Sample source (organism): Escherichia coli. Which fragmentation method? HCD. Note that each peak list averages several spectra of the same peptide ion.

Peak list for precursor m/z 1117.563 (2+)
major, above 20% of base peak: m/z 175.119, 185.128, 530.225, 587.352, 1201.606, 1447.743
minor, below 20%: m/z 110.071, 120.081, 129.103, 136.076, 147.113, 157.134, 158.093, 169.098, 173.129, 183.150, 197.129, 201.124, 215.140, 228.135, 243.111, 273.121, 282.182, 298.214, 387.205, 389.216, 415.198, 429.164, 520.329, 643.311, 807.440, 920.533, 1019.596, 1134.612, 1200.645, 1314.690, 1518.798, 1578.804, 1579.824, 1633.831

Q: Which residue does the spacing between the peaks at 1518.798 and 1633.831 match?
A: Gap: 115.033 | Match: aspartate (D) | Residue mass: 115.027

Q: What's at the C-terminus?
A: R (arginine).

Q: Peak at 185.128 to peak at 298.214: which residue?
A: The separation is 113.086, consistent with leucine or isoleucine (L/I) at residue mass 113.084.

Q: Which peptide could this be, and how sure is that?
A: ALLTSDDAPTDDVLSAEFVVR, probability 99%

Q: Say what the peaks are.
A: imm. F = 120.081, a2 = 157.134, y1-17 = 158.093, internal AP = 169.098, internal LS-28 = 173.129, y1 = 175.119, b2 = 185.128, internal LT-18 = 197.129, internal LS = 201.124, internal LT = 215.140, b3 = 298.214, internal PTDD = 429.164, y4 = 520.329, y7 = 807.440, y8 = 920.533, y9 = 1019.596, y10 = 1134.612, y13 = 1447.743, y14 = 1518.798, y15 = 1633.831

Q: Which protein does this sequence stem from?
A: Multiphosphoryl transfer protein (fruB, P69811), residues 273 to 293.

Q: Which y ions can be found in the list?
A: y1, y4, y7, y8, y9, y10, y13, y14 and y15.